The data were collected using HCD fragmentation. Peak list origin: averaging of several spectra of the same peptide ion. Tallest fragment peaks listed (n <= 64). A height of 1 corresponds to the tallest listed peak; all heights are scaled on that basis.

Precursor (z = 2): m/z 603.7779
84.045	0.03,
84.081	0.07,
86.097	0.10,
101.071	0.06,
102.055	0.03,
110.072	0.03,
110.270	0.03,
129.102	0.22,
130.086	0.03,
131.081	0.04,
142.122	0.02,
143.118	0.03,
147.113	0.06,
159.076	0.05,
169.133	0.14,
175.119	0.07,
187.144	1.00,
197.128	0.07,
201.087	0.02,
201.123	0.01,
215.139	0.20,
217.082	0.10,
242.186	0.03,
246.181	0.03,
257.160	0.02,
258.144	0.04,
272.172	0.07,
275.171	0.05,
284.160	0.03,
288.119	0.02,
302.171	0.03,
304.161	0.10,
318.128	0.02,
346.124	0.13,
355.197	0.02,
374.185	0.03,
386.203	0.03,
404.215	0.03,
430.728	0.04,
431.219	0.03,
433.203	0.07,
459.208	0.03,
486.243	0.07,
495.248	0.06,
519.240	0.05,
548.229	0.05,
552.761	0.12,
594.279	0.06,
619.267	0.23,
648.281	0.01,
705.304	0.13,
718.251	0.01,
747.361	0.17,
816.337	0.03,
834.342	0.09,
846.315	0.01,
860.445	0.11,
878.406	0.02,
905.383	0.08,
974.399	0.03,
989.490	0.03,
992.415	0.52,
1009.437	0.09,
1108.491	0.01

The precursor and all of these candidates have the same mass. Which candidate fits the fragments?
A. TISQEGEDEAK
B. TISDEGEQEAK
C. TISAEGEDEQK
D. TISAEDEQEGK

C, TISAEGEDEQK. Matched ions (b and y): 6 for A, 5 for B, 11 for C and 7 for D.

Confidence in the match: very strong
Annotation: imm(E-H2O) (84.05) | imm(K-NH3) (84.08) | imm(L/I) (86.10) | imm(Q) (101.07) | imm(E) (102.06) | y1-H2O (129.10) | y1-NH3 (130.09) | int(SA-CO) (131.08) | y1 (147.11) | int(SA) (159.08) | a2 (187.14) | b2-H2O (197.13) | int(AE) (201.09) | int(IS) (201.12) | b2 (215.14) | y2-H2O (257.16) | y2-NH3 (258.14) | y2 (275.17) | b3-H2O (284.16) | int(SAE) (288.12) | b3 (302.17) | b4-H2O (355.20) | y3-H2O (386.20) | y3 (404.22) | y4 (519.24) | y5 (648.28) | y6 (705.30) | y7-H2O (816.34) | y7 (834.34) | y8 (905.38) | y9-H2O (974.40) | y9 (992.42)